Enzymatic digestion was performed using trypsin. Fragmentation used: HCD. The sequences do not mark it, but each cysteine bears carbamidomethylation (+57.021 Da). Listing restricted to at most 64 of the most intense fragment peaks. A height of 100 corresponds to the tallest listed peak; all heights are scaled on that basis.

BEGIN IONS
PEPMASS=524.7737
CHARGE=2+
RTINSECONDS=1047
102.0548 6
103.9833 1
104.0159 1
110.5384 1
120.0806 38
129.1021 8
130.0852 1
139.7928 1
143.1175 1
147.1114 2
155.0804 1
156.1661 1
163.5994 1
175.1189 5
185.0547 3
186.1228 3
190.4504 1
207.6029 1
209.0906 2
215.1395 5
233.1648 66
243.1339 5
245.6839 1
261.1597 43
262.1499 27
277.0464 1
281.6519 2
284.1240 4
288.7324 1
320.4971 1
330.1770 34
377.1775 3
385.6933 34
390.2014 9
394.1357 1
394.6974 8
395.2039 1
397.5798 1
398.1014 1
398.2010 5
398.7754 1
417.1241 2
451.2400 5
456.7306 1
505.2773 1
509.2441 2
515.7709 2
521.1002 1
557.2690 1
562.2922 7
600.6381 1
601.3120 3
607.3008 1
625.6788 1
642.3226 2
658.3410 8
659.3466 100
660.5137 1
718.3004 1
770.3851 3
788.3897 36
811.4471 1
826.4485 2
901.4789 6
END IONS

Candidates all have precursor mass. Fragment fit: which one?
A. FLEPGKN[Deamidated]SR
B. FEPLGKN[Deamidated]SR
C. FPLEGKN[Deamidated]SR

Candidate A, FLEPGKN[Deamidated]SR. b and y ion matches: 14 for A, 8 for B and 8 for C.

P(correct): 0.99
Peaks accounted for: y1 175.1189; y2 262.1499; y3 377.1775; y4 505.2773; y5 562.2922; y5 2+ 281.6519; y6 659.3466; y6 2+ 330.1770; y7 788.3897; y7 2+ 394.6974; y8 901.4789; y8 2+ 451.2400; b2 261.1597; b3 390.2014; y6-NH3 642.3226; b7-NH3 2+ 385.6933; a2 233.1648; precursor-H2O 2+ 515.7709; int PG 155.0804; int GK 186.1228; int LE-CO 215.1395; int LE 243.1339; int EPG 284.1240; int PGKN[Deamidated] 398.2010; imm E 102.0548; imm F 120.0806